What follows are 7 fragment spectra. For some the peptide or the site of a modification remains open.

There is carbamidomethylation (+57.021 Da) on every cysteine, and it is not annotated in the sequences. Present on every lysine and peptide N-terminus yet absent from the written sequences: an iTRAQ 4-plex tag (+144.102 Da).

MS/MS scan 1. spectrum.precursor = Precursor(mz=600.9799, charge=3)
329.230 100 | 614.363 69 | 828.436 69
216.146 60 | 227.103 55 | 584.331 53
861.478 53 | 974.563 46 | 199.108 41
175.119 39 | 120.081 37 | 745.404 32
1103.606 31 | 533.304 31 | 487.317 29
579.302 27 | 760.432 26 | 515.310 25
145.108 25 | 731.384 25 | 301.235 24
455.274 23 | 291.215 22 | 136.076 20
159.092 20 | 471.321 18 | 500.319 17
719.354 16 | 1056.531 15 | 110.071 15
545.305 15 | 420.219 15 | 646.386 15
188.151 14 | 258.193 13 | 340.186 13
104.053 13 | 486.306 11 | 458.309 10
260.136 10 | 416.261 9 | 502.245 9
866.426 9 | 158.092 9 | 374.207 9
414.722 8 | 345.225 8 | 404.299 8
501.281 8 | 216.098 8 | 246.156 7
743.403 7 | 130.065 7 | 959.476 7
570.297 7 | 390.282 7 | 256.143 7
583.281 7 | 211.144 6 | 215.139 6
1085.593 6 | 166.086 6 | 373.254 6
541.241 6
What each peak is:
mz,ion
175.119,y1
416.261,y3
545.305,y4
731.384,y5
828.436,y6
414.722,y6++
959.476,y7
1056.531,y8
258.193,b1
500.319,b3
614.363,b4
745.404,b5
158.092,y1-NH3
541.241,int PWEQ
104.053,immonium M
159.092,immonium W
145.108,cleaved tag
Best hit: LLENMPMPWEQIR, 0.99
Elemental formula: C78[13C]3H129N20[15N]O21S2 | Calculated monoisotopic mass: 1799.9184 Da | Matched intensity: 29% | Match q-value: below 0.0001

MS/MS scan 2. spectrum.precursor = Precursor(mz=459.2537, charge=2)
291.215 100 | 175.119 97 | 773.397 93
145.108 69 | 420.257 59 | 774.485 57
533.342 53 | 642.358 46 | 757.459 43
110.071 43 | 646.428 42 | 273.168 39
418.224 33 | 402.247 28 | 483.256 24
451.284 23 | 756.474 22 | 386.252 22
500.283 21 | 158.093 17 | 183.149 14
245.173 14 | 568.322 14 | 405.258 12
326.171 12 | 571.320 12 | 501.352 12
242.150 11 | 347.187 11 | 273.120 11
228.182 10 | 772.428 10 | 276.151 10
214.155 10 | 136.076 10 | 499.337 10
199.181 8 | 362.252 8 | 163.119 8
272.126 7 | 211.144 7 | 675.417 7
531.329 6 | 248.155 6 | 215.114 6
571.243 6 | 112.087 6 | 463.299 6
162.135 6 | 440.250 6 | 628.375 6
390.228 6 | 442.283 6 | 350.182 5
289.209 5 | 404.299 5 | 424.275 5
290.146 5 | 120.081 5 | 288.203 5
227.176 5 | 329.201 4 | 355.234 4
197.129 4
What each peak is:
mz,ion
175.119,y1
290.146,y2
500.283,y4
571.320,y5
642.358,y6
276.151,b1
347.187,b2
418.224,b3
158.093,y1-NH3
273.120,y2-NH3
483.256,y4-NH3
248.155,a1
390.228,a3
326.171,int PID
112.087,immonium R-NH3
145.108,cleaved tag
Best hit: MAAPIDR, 0.95
Elemental formula: C36[13C]3H68N11[15N]O11S | Calculated monoisotopic mass: 916.4922 Da | Matched intensity: 30% | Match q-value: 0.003

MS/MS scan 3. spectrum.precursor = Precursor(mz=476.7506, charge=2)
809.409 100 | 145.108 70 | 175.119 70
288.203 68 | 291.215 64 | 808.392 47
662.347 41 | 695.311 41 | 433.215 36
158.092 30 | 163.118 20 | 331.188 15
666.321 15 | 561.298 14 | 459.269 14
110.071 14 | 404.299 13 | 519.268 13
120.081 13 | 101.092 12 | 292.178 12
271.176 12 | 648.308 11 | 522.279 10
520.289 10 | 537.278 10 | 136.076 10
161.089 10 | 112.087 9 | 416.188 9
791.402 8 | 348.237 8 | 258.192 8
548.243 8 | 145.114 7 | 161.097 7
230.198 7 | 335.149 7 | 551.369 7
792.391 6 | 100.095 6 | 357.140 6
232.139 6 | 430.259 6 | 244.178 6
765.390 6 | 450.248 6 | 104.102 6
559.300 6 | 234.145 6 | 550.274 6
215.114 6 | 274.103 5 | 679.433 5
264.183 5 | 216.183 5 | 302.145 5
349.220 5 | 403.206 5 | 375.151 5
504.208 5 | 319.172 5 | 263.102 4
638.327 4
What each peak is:
mz,ion
175.119,y1
232.139,y2
319.172,y3
433.215,y4
548.243,y5
695.311,y6
258.192,b1
520.289,b3
158.092,y1-NH3
215.114,y2-NH3
302.145,y3-NH3
416.188,y4-NH3
230.198,a1
112.087,immonium R-NH3
120.081,immonium F
145.108,cleaved tag
Best hit: IFDNSGR, 0.99
Elemental formula: C38[13C]3H65N12[15N]O13 | Calculated monoisotopic mass: 951.4896 Da | Matched intensity: 33% | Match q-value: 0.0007

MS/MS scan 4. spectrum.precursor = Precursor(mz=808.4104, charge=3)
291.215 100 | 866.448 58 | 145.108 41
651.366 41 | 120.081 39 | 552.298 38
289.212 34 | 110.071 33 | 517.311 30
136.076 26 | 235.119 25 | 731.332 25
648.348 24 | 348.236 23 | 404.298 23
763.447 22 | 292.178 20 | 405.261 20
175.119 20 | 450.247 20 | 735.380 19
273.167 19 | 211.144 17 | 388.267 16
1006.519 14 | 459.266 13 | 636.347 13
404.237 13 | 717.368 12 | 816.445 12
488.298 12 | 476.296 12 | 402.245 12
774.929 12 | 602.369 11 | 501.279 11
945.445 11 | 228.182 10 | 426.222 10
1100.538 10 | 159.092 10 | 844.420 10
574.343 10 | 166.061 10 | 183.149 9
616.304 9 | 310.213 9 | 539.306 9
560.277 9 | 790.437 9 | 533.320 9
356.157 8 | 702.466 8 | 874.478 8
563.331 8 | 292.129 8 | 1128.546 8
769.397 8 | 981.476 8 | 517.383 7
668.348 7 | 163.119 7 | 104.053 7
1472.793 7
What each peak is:
mz,ion
291.215,y1
517.311,y3
292.178,b1
560.277,b3
945.445,b7
402.245,y2-H2O
731.332,b12-NH3++
310.213,int LVP
104.053,immonium M
110.071,immonium H
120.081,immonium F
145.108,cleaved tag
Best hit: FHMVDGNVTGEFTDLVPEK, 0.90
Elemental formula: C103[13C]6H167N25[15N]2O33S | Calculated monoisotopic mass: 2422.2082 Da | Matched intensity: 30% | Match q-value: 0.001

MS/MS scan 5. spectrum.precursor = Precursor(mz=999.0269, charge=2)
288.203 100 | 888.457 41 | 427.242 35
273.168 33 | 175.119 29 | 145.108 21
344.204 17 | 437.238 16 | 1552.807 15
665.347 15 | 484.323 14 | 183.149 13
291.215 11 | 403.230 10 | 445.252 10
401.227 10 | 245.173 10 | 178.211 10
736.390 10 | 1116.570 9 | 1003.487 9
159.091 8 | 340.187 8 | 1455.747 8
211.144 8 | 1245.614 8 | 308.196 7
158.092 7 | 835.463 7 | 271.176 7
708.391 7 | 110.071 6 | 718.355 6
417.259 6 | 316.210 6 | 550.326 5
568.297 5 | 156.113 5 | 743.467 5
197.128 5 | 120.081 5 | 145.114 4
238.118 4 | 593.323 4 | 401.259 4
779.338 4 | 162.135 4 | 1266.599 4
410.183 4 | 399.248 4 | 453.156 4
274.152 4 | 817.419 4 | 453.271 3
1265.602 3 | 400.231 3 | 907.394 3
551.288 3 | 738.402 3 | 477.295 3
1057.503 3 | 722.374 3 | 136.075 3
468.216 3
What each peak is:
mz,ion
175.119,y1
288.203,y2
403.230,y3
718.355,y5
817.419,y6
888.457,y7
1003.487,y8
1116.570,y9
1245.614,y10
1455.747,y12
1552.807,y13
273.168,b1
344.204,b2
445.252,b3
158.092,y1-NH3
271.176,y2-NH3
427.242,b3-H2O
245.173,a1
316.210,a2
417.259,a3
183.149,int PI-CO
211.144,int PI
308.196,int PPI
340.187,int PIE
437.238,int PPIE
453.271,int PIEL
550.326,int PPIEL
568.297,int PIELD
665.347,int PPIELD
159.091,immonium W
145.108,cleaved tag
Best hit: QATPPIELDAVWEDIR, 0.99
Elemental formula: C87[13C]3H141N22[15N]O28 | Calculated monoisotopic mass: 1996.0387 Da | Matched intensity: 74% | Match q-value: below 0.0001

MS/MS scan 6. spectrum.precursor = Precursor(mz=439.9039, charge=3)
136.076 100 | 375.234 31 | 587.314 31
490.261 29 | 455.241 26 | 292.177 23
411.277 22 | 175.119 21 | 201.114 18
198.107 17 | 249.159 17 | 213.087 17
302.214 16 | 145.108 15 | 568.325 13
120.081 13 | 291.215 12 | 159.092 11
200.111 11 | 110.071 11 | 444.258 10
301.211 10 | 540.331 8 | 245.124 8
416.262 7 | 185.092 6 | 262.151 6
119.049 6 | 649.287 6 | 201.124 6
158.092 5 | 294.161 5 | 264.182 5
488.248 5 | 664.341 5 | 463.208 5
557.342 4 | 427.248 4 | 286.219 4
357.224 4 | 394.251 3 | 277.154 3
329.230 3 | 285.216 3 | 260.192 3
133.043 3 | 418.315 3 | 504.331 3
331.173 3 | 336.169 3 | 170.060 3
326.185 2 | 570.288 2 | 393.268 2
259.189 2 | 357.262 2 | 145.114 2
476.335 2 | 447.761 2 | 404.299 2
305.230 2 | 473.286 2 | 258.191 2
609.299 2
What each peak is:
mz,ion
175.119,y1
262.151,y2
375.234,y3
490.261,y4
587.314,y5
294.161,y5++
292.177,b1
455.241,b2
568.325,b3
158.092,y1-NH3
245.124,y2-NH3
357.224,y3-H2O
570.288,y5-NH3
264.182,a1
427.248,a2
540.331,a3
185.092,int PD-CO
201.124,int IS
213.087,int PD
249.159,int YL-CO
277.154,int YL
120.081,immonium F
136.076,immonium Y
145.108,cleaved tag
Best hit: FYLYPDISR, 0.80; else FYLYPDLSR, 0.15

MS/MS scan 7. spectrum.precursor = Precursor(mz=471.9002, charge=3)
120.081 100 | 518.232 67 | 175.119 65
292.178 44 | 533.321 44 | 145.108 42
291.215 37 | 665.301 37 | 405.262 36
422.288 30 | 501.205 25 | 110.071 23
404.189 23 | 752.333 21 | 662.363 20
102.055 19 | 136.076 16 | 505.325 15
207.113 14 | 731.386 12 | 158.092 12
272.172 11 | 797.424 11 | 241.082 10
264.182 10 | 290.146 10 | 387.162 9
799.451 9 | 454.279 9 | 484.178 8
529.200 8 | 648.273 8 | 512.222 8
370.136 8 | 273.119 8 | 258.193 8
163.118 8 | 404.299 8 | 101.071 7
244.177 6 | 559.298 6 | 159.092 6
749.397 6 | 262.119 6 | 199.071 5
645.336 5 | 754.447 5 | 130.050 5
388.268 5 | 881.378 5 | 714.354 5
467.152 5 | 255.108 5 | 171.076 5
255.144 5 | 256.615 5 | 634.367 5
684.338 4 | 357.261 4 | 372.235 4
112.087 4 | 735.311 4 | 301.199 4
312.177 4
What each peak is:
mz,ion
175.119,y1
290.146,y2
404.189,y3
518.232,y4
665.301,y5
752.333,y6
881.378,y7
292.178,b1
405.262,b2
533.321,b3
662.363,b4
749.397,b5
158.092,y1-NH3
273.119,y2-NH3
387.162,y3-NH3
501.205,y4-NH3
648.273,y5-NH3
735.311,y6-NH3
645.336,b4-NH3
731.386,b5-H2O
264.182,a1
505.325,a3
634.367,a4
262.119,int FN
101.071,immonium Q
102.055,immonium E
112.087,immonium R-NH3
120.081,immonium F
145.108,cleaved tag
Best hit: FLQESFNNDR, 0.99
Elemental formula: C59[13C]3H92N17[15N]O20 | Calculated monoisotopic mass: 1412.6806 Da | Matched intensity: 68% | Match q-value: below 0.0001

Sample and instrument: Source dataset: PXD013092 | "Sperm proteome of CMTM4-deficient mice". In terms of species, the sample is from Mus musculus. Digestion was done with trypsin. Tandem mass spectra were obtained on Q Exactive.